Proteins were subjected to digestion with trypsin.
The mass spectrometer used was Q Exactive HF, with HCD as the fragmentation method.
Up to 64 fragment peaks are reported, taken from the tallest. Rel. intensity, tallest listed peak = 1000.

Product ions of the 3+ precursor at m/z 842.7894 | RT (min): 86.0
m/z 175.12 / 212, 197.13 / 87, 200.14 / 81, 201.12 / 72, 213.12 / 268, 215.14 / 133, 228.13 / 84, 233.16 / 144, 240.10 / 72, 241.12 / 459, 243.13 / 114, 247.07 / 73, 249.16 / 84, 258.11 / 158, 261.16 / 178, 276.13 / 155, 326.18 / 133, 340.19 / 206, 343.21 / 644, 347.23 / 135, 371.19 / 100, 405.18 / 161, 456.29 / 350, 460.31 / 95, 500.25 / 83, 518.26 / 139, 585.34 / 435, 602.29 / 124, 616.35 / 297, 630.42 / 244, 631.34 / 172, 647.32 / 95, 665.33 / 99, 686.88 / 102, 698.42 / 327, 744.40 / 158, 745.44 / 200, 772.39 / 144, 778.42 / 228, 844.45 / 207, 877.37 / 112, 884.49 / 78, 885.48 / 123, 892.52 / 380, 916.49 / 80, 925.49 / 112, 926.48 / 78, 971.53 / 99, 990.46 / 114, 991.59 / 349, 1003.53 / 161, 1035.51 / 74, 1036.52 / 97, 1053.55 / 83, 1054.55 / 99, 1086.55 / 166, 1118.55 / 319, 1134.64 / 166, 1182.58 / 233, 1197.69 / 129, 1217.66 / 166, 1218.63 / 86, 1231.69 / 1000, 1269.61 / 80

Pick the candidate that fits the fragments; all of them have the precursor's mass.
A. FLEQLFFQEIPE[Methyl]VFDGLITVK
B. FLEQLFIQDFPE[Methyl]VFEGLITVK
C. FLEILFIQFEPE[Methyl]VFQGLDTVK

FLEQLFFQEIPE[Methyl]VFDGLITVK, option A. Totals of matched b and y ions: 16 for A, 7 for B and 2 for C.

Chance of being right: 90%
Fragment ions:
347.23,y3 +TVK
460.31,y4 +I
630.42,y6 +GL
745.44,y7 +D
892.52,y8 +F
991.59,y9 +V
1134.64,y10 +E[Methyl]
1231.69,y11 +P
616.35,y11²⁺
261.16,b2 +FL
518.26,b4 +EQ
631.34,b5 +L
778.42,b6 +F
925.49,b7 +F
1053.55,b8 +Q
1182.58,b9 +E
500.25,b4-H2O
1036.52,b8-NH3
233.16,a2
340.19,int(EIP)
405.18,int(FQE)
1054.55,b8 iso1